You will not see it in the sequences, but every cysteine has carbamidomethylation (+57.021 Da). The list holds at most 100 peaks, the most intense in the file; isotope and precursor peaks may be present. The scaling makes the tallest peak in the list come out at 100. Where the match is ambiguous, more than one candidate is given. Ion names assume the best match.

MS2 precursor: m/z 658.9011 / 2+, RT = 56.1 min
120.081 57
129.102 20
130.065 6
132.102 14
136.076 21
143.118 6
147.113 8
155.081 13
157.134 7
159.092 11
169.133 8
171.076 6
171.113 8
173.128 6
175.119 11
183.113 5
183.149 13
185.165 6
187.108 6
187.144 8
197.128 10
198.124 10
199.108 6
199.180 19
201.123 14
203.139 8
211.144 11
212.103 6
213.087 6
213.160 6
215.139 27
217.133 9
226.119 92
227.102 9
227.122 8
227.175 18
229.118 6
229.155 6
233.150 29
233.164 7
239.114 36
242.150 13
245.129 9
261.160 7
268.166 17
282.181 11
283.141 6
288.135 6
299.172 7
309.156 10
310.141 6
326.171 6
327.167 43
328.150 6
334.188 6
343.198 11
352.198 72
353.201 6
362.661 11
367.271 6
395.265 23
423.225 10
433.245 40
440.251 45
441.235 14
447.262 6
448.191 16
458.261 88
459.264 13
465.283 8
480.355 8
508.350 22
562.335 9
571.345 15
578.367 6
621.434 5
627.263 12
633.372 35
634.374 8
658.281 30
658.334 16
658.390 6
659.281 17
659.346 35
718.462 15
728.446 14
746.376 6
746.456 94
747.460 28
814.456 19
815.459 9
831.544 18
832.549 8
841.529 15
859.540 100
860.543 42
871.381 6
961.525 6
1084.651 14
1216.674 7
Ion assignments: 132.102 is y1 | 233.150 is y2 | 458.261 is y4 | 571.345 is y5 | 239.114 is b2 | 352.198 is b3 | 562.335 is b5 | 633.372 is b6 | 746.456 is b7 | 859.540 is b8 | 1084.651 is b10 | 215.139 is y2-H2O | 343.198 is y3-H2O | 440.251 is y4-H2O | 441.235 is y4-NH3 | 334.188 is b3-H2O | 728.446 is b7-H2O | 841.529 is b8-H2O | 718.462 is a7 | 831.544 is a8 | 183.149 is internal LP-CO | 198.124 is internal PQ-CO | 199.180 is internal LL-CO | 211.144 is internal LP | 226.119 is internal PQ | 227.175 is internal LL | 282.181 is internal PLA | 309.156 is internal PQT-H2O | 327.167 is internal PQT | 395.265 is internal LPLA | 508.350 is internal PLALL | 227.122 is internal PQ 13C | 353.201 is b3 13C | 459.264 is y4 13C | 634.374 is b6 13C | 747.460 is b7 13C | 832.549 is a8 13C | 860.543 is b8 13C
Sequence: THLPLALLPQTL
Estimated probability: 0.99
Runners-up: none
Mods: none | Formula: C62H105N15O16 | Cleavages seen: 8 of 11 | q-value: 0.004 | Observed mass: 1315.788 Da | Specificity: one end was not made by the enzyme

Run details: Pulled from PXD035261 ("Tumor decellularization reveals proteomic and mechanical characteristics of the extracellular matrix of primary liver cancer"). The sample was obtained from Homo sapiens. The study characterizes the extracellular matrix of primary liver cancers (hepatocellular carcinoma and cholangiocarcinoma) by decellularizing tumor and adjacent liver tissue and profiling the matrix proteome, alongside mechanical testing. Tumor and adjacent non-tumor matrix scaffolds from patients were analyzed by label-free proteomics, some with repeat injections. Cleaved with trypsin. Instrument and fragmentation method: Orbitrap Fusion Lumos, HCD.